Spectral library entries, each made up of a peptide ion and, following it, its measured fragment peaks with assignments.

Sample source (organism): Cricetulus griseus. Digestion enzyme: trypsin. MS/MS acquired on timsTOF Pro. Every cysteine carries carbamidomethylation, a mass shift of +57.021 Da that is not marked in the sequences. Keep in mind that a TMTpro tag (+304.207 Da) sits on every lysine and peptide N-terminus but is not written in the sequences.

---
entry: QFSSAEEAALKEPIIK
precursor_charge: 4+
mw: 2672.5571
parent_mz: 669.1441
masses: [120.081,136.078,173.102,183.150,203.129,241.080,253.244,255.250,257.255,261.269,265.284,305.213,309.169,317.176,349.237,388.288,405.288,433.272,451.320,461.302,562.353,564.401,580.340,590.350,617.427,649.361,667.372,677.486,726.407,736.394,746.477,754.403,774.538,797.449,807.426,825.439,954.484,1083.530,1337.826,1520.005]
heights: [46.6,5.2,9.4,4.3,9.2,3.5,74.9,88.1,100.0,97.1,95.3,4.5,4.2,3.7,3.5,8.2,3.5,19.0,11.5,5.4,7.3,21.6,9.8,4.5,4.0,6.0,15.2,5.1,6.4,15.5,3.5,25.1,27.4,3.6,6.0,22.6,14.2,7.2,6.0,3.6]
label: ["imm F",null,null,null,null,null,null,null,null,null,null,"whole tag",null,null,null,null,null,"b1","y1",null,null,"y2","b2",null,"int ALK","b3-H2O","b3","y3","a4","b4-H2O",null,"b4","y4","a5","b5-H2O","b5","b6","b7",null,"y8"]
Chance of being right: 0.99

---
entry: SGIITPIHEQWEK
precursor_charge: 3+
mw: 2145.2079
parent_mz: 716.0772
masses: [110.072,251.250,255.252,257.254,259.263,263.276,267.292,293.193,317.187,323.227,339.124,343.188,451.318,477.259,562.351,563.827,580.356,605.302,627.365,635.341,675.433,690.892,717.901,732.457,758.468,766.439,775.478,776.479,894.498,958.639,983.526,986.624,1023.545,1160.604,1370.748,1433.791,1471.802,1986.093,1988.100,2146.221]
heights: [43.6,73.9,80.7,100.0,96.8,88.1,90.4,3.8,6.6,3.5,5.4,3.7,10.6,3.8,23.3,3.6,11.7,4.8,7.1,8.1,18.5,4.2,3.8,5.4,11.6,10.1,5.1,21.2,4.9,3.4,4.2,7.4,7.1,4.7,4.5,6.5,4.1,6.9,13.4,26.6]
label: ["imm H",null,null,null,null,null,null,null,null,null,null,null,"y1",null,"b3",null,"y2","int PIHEQ",null,null,"b4","b10²⁺",null,null,"b5-H2O","y3",null,"b5","y4",null,null,"b7","y5","y6","y8",null,"y9",null,null,"precursor"]
Chance of being right: 0.99